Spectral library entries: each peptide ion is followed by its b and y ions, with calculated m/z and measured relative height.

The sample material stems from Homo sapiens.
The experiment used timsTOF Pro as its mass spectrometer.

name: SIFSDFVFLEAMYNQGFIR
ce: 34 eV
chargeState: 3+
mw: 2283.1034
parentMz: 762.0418
m_z: [288.203,435.224,449.233,492.293,514.753,550.251,620.352,671.335,697.319,734.394,794.403,796.388,897.458,925.451,1028.498,1099.535,1185.583,1228.578,1341.662,1488.730]
intensity: [474,444,999,797,525,192,535,444,202,353,232,444,434,474,353,242,202,202,101,91]
annotation: ["y2","b4","y7++","y4","y8++","b5","y5","y11++","b6","y6","y13++","b7","y7","y15++","y8","y9","b10","y10","y11","y12"]

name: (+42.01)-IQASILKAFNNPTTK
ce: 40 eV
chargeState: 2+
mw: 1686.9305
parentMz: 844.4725
m_z: [442.230,555.314,1133.631,1246.715,1532.843]
intensity: [818,500,999,454,216]
annotation: ["b4","b5","y10","y11","y14"]

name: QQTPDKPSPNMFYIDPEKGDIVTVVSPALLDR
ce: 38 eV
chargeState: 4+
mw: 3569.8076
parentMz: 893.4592
m_z: [294.179,342.706,358.172,386.222,398.203,403.230,435.756,516.314,535.814,547.267,587.351,684.404,686.322,771.436,824.395,870.504,1070.620,1100.597,1174.131,1251.104,1301.628,1345.199,1351.163,1388.715,1397.800,1558.802]
intensity: [456,999,148,530,518,518,592,579,641,715,247,715,345,222,271,740,493,395,456,592,247,518,506,123,247,444]
annotation: ["y5++","y6++","b3","y7++","b7++","y3","y8++","y4","y10++","b10++","y5","y6","b12++","y7","b14++","y8","y10","y20++","y21++","b22++","b23++","y24++","b24++","y25++","y13","y28++"]

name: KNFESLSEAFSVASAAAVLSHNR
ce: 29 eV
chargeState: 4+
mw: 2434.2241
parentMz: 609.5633
m_z: [513.253,513.278,548.797,598.331,606.288,626.337,715.381,719.372,796.442,806.404,935.447,1006.484,1025.549]
intensity: [604,546,407,511,221,511,999,523,476,325,105,105,232]
annotation: ["y4","y10++","y11++","y12++","b5","y5","y14++","b6","y7","b7","b8","b9","y10"]

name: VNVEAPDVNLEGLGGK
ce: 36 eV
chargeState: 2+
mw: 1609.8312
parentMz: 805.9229
m_z: [214.119,261.156,313.187,431.261,442.230,513.267,560.304,610.320,673.388,725.346,787.431,824.415,886.499,938.458,1001.526,1098.579,1169.616,1237.606,1298.659,1350.690,1397.727,1407.711]
intensity: [157,153,323,149,191,540,170,276,247,106,179,272,217,136,191,999,544,42,225,81,255,38]
annotation: ["b2","y3","b3","y5","b4","b5","y6","b6","y7","b7","y8","b8","y9","b9","y10","y11","y12","b12","y13","b13","y14","b14"]

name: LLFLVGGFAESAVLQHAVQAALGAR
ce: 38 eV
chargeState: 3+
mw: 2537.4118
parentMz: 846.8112
m_z: [227.175,374.244,487.328,558.336,586.396,700.439,702.907,785.463,846.463,847.508,856.500,948.508,977.019,1026.553,1026.568,1121.617,1156.629,1234.702]
intensity: [968,642,438,601,418,255,316,387,336,245,184,999,866,816,184,408,459,367]
annotation: ["b2","b3","b4","y6","b5","b7","y14++","y8","y17++","b8","y9","y19++","y20++","y21++","b20++","y11","y23++","y12"]

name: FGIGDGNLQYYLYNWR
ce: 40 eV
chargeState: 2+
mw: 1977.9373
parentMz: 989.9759
m_z: [361.198,475.241,490.230,547.251,638.305,661.294,751.389,774.378,902.437,914.452,1065.500,1077.515,1205.574,1228.563,1318.658,1432.701,1489.722,1604.749]
intensity: [321,703,999,679,542,271,839,247,444,259,136,839,123,419,111,111,419,321]
annotation: ["y2","y3","b5","b6","y4","b7","y5","b8","b9","y6","b10","y7","y8","b11","y9","y10","y11","y12"]

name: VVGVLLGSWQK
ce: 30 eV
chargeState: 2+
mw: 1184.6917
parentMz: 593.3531
m_z: [256.166,461.251,548.283,581.402,605.304,718.388,831.472,930.541,987.562,1086.631]
intensity: [613,752,435,317,950,534,504,465,999,554]
annotation: ["b3","y3","y4","b6","y5","y6","y7","y8","y9","y10"]

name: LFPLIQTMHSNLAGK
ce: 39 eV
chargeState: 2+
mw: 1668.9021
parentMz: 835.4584
m_z: [261.160,358.213,584.381,958.477,1086.536,1199.620,1409.757]
intensity: [999,737,674,350,262,250,724]
annotation: ["b2","b3","b5","y9","y10","y11","y13"]